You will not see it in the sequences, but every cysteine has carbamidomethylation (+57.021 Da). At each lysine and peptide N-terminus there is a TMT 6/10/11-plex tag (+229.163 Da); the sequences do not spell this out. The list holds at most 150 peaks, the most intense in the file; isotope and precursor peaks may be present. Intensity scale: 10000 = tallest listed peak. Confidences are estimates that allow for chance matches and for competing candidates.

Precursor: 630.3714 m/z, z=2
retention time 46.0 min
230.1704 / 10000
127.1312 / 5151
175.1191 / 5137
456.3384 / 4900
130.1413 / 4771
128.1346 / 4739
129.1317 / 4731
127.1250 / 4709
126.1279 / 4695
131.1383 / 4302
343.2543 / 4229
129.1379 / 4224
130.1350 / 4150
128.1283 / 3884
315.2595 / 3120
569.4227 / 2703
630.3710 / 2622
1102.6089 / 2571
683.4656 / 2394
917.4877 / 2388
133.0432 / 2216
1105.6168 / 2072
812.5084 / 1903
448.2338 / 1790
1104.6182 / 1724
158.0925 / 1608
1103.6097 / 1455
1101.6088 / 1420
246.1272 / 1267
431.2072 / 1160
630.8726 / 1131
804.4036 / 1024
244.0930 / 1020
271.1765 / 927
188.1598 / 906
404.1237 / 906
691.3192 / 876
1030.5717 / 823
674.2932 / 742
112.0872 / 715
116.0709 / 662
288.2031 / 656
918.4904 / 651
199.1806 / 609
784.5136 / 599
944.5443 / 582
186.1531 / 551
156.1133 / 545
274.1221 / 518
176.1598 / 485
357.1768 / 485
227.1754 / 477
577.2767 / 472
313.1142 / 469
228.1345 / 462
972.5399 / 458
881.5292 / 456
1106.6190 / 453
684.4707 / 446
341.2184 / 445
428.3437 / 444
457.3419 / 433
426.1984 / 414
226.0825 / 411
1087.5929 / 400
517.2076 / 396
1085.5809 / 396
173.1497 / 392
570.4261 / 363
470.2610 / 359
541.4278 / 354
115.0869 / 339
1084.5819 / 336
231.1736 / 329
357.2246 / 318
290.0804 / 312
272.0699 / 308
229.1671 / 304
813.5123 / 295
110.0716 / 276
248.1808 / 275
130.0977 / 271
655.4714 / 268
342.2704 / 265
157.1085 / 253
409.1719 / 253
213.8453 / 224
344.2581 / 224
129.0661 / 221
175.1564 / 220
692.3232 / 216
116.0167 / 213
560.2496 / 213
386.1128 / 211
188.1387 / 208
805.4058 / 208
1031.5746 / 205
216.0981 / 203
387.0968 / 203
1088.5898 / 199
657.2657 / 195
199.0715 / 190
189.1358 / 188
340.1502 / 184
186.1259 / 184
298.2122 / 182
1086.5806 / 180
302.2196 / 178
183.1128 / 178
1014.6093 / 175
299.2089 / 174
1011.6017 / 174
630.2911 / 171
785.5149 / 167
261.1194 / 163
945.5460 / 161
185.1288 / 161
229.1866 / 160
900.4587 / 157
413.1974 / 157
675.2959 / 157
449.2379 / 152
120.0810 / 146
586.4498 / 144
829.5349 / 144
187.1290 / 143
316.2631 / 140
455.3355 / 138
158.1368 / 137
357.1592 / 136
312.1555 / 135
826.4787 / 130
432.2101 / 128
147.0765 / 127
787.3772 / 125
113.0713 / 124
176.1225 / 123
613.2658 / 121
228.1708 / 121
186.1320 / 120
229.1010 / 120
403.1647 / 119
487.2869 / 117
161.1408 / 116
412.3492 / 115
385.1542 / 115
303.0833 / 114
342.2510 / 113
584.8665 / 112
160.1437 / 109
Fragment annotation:
ion	m/z
y1 +R	175.1191
y2 +L	288.2031
y3 +C	448.2338
y4 +E	577.2767
y5 +N	691.3192
y6 +I	804.4036
y7 +L	917.4877
b1 +I	343.2543
b2 +L	456.3384
b3 +I	569.4227
b4 +N	683.4656
b5 +E	812.5084
b6 +C	972.5399
y1-H2O	157.1085
y1-NH3	158.0925
y2-NH3	271.1765
y3-NH3	431.2072
y4-NH3	560.2496
y5-NH3	674.2932
y6-NH3	787.3772
y7-NH3	900.4587
a1	315.2595
a2	428.3437
a3	541.4278
a4	655.4714
a5	784.5136
a6	944.5443
precursor 2+	630.3710
int LI-CO	199.1806
int NE-CO	216.0981
int NE-H2O	226.0825
int LI	227.1754
int IN	228.1345
int NE	244.0930
int CL-CO	246.1272
int EC-H2O	272.0699
int CL	274.1221
int EC	290.0804
int LIN	341.2184
int INE	357.1768
int ECL-H2O	385.1542
int NEC-H2O	386.1128
int ECL	403.1647
int NEC	404.1237
int LINE	470.2610
int INEC	517.2076
immonium R-NH3	112.0872
immonium C(cam)	133.0432
whole tag	230.1704
reporter ion	126.1279
reporter ion	127.1250
reporter ion	127.1312
reporter ion	128.1283
reporter ion	128.1346
reporter ion	129.1317
reporter ion	129.1379
reporter ion	130.1350
reporter ion	130.1413
reporter ion	131.1383
y1 iso1	176.1225
whole tag iso1	231.1736
a1 iso1	316.2631
b1 iso1	344.2581
y3-NH3 iso1	432.2101
y3 iso1	449.2379
b2 iso1	457.3419
b3 iso1	570.4261
precursor 2+ iso1	630.8726
y5-NH3 iso1	675.2959
b4 iso1	684.4707
y5 iso1	692.3232
a5 iso1	785.5149
y6 iso1	805.4058
b5 iso1	813.5123
y7 iso1	918.4904
a6 iso1	945.5460
Proposed peptide: ILINECLR (99%)
Mods: only the fixed ones
Theoretical neutral mass: 1258.7270 Da
Mass error: +1.0 ppm
Intensity explained: 81%
Bond coverage: 7 of 7
Protein's organism: Plasmodium falciparum

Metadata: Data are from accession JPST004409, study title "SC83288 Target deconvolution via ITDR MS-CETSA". The sample was prepared from Plasmodium falciparum. Sample conditions: run type: fraction series; material: live cells; treatment: SC83288 dose series and vehicle (DMSO); thermal challenge temperature: 37 °C; TMT channels: 10-point SC83288 concentration range and DMSO; fraction: 8. The proteins were cleaved with trypsin. Fragmentation by HCD; spectra measured on Q Exactive.